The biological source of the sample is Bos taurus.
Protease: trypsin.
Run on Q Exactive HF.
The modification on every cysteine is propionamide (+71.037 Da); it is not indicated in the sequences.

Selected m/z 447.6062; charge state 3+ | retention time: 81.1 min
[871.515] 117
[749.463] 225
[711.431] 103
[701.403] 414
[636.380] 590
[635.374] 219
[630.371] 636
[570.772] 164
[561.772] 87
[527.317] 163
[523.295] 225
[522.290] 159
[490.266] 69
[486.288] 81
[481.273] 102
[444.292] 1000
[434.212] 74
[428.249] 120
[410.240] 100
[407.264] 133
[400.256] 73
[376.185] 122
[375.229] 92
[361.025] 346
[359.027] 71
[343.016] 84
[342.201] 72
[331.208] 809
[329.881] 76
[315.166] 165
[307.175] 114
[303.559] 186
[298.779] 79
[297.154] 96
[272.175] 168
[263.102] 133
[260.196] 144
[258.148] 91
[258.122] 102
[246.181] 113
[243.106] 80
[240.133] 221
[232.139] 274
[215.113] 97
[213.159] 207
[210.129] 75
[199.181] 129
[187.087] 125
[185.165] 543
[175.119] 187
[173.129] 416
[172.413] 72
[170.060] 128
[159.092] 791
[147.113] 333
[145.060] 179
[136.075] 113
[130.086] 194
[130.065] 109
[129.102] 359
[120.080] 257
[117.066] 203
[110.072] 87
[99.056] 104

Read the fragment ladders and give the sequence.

At charge 3+, a precursor m/z of 447.6062 gives a neutral mass of 1339.797 Da.

From the C-terminus, the y series, with water plus one proton (19.018) as its origin:
y1 175.119: +156.101 = R
y2 232.139: +57.020 = G
y3 331.208: +99.069 = V
y4 444.292: +113.084 = L/I
y5 630.371: +186.079 = W
y6 701.403: +71.032 = A
y8 871.515: +170.112 = possibly A + V, or G + L/I (order not shown)
Difference between MH+ and the last y ion: 469.29 = a gap, left open

Reading from the N-terminal end, the b series starts at a proton (1.007):
b2 213.159: +212.152 = possibly L/I + V (order not shown)
b ion 527.317: +314.158 = possibly K + W (order not shown)
b ion 711.431: +184.114 = possibly A + L/I (order not shown)

Joining the ladders at b 213.159 and y 871.515: 257.14 = possibly E + K, or R + T (order not shown)
Joining the ladders at b 527.317 and y 871.515: 57.02 = G
Joining the ladders at b 527.317 and y 701.403: 113.09 = L/I

Combined: [212.152 Da][257.14 Da]GLAWLVGR. These steps give only the mass of each gap. Mass does not tell L from I, so L stands for either.

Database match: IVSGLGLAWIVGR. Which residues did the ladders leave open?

212.152 Da is IV, whose residues add up to 212.152.
257.14 Da is SGL, whose residues add up to 257.138.
Its calculated mass is 1339.798 Da, and the precursor gives 1339.797.

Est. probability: 0.99
Identified fragments: 444.292 (y4); 331.208 (y3); 159.092 (imm(W)); 630.371 (y5); 185.165 (a2); 701.403 (y6); 232.139 (y2); 213.159 (b2); 117.066 (internal-SG-28); 175.119 (y1); 145.060 (internal-SG); 315.166 (internal-SGLG); 527.317 (b6); 871.515 (y8); 307.175 (y5-17(2+)); 711.431 (b8); 258.122 (internal-AW); 215.113 (y2-17)